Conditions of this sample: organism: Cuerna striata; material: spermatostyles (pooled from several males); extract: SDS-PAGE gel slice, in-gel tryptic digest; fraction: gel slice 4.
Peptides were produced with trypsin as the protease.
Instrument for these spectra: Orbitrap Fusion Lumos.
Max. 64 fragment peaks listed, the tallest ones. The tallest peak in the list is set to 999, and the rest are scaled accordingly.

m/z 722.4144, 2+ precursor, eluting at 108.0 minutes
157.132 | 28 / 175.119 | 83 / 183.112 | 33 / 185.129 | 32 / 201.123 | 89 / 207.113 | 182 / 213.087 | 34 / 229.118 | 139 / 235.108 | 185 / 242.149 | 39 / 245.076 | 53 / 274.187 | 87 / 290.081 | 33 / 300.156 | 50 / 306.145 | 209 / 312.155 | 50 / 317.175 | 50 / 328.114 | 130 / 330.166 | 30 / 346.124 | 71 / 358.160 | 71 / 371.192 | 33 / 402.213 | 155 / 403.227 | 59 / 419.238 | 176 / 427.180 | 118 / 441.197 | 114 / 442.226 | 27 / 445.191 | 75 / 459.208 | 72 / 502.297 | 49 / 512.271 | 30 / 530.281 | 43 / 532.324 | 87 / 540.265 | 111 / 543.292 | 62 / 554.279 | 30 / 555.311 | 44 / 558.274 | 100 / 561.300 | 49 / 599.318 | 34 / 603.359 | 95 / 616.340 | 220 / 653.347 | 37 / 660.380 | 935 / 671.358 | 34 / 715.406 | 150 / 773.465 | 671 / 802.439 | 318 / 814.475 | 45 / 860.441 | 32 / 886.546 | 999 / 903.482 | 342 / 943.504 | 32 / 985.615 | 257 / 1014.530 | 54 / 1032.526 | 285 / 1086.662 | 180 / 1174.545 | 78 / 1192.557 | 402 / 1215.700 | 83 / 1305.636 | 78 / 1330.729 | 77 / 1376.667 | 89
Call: IDETVILGALPFR, probability 99%
Molecular formula: C67H110N16O19
Monoisotopic mass: 1442.8133 Da
Matched intensity: 59%
Bond coverage: 11 of 12
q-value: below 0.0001
Measured neutral mass: 1442.814 Da
Residues the ladder does not order: P11-F12
What each peak is:
157.13 → int AL-CO
175.12 → y1+
185.13 → int AL
201.12 → a2+
229.12 → b2+
242.15 → int LGA
245.08 → int DE
328.11 → int DET-H2O
330.17 → a3+
346.12 → int DET
358.16 → b3+
402.21 → y3-NH3+
419.24 → y3+
441.20 → b4-H2O+
445.19 → int DETV
459.21 → b4+
530.28 → a5+
532.32 → y4+
540.27 → b5-H2O+
558.27 → b5+
603.36 → y5+
653.35 → b6-H2O+
660.38 → y6+
671.36 → b6+
773.47 → y7+
886.55 → y8+
985.62 → y9+
1086.66 → y10+
1215.70 → y11+
1330.73 → y12+